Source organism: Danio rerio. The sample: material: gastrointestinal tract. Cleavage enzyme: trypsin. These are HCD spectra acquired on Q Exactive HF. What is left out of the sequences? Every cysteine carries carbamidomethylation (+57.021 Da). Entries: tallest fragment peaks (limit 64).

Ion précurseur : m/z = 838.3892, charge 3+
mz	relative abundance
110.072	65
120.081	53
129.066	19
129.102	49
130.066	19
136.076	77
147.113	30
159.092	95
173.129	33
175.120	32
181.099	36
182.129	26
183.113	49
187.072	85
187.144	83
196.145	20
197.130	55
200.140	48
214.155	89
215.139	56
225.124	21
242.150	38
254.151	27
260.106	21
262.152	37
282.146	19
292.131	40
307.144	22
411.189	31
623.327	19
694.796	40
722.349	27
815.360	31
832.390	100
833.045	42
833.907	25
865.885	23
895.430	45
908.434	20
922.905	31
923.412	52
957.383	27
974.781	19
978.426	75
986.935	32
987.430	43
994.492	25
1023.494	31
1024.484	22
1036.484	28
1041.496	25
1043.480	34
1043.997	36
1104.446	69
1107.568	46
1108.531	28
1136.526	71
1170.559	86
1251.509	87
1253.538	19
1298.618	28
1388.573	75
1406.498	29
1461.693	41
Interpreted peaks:
175.120 y1 +R
262.152 y2 +S
957.383 y7
1104.446 y8 +F
1251.509 y9 +F
1388.573 y10 +H
694.796 y10 2+
815.360 y13 2+ +GAI
865.885 y14 2+ +T
922.905 y15 2+ +N
986.935 y16 2+ +Q
1043.480 y17 2+ +I
1136.526 y19 2+ +GE
242.150 b2 +QL
978.426 y16-NH3 2+
225.124 b2-NH3
282.146 b3-NH3
411.189 b4-NH3
994.492 b10-H2O
1107.568 b11-H2O
214.155 a2
832.390 precursor-H2O 3+
129.066 internal-GA
187.072 internal-GE
110.072 imm H
120.081 imm F
136.076 imm Y
923.412 y15 2+ isotope
987.430 y16 2+ isotope
Candidate sequences:
1) QLGEIQNTGAIHFFCNYEESR | very strong, 99%
Modifications: only the fixed ones
Elemental formula: C109H161N31O36S
Monoisotopic mass: 2512.1441 Da
Error: +0.7 ppm
Intensity explained: 53%
Bonds covered: 12 of 20
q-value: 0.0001
From protein: 4-aminobutyrate aminotransferase, mitochondrial isoform X1 (abat, A0AC58IH31)
Species: Danio rerio
Stretches of unproven order: Q1-L2, G3-E4, G9-I11, C15-E19